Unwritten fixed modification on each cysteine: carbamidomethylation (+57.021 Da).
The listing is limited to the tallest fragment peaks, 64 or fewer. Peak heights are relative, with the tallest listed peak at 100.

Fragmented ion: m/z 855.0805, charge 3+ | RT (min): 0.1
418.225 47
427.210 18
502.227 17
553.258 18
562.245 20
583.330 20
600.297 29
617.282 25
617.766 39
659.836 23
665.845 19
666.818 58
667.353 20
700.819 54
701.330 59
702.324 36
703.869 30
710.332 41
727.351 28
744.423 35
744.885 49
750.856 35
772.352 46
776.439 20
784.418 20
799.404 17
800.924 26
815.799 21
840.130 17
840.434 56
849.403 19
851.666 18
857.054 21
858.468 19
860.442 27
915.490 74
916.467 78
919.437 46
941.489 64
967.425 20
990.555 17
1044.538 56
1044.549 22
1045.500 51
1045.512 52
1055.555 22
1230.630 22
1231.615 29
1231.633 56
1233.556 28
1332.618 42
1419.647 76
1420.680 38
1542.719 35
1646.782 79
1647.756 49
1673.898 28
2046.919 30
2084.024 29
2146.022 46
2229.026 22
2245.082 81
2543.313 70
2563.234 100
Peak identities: 418.225: y4, 617.282: b11(2+), 665.845: y13(2+), 666.818: b12(2+), 701.330: b13-H2O(2+), 710.332: b13(2+), 750.856: b14-H2O(2+), 772.352: b7, 849.403: precursor-NH3(3+), 916.467: y9, 919.437: b8, 967.425: b18(2+), 1045.512: y10, 1231.615: y12, 1233.556: b11, 1332.618: b12, 1419.647: b13, 1647.756: b15, 2046.919: b19, 2146.022: b20, 2245.082: b21, 2563.234: precursor
Top hit: YDSVHGIFQGEVSVEGNDLVVN[Deamidated]GK [50%]; YDSVHGIFQGEVSVEGNDLVVNGK via the M+1 peak [15%]; YDSVHGIFQGEVSVEGN[Deamidated]DLVVNGK [10%]

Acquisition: Taxon: Chryseobacterium nematophagum. Experimental condition: material: culture supernatant (secreted proteins); time: overnight culture; extract: TCA precipitation. Protein digestion was performed with trypsin. The spectra were recorded on timsTOF HT.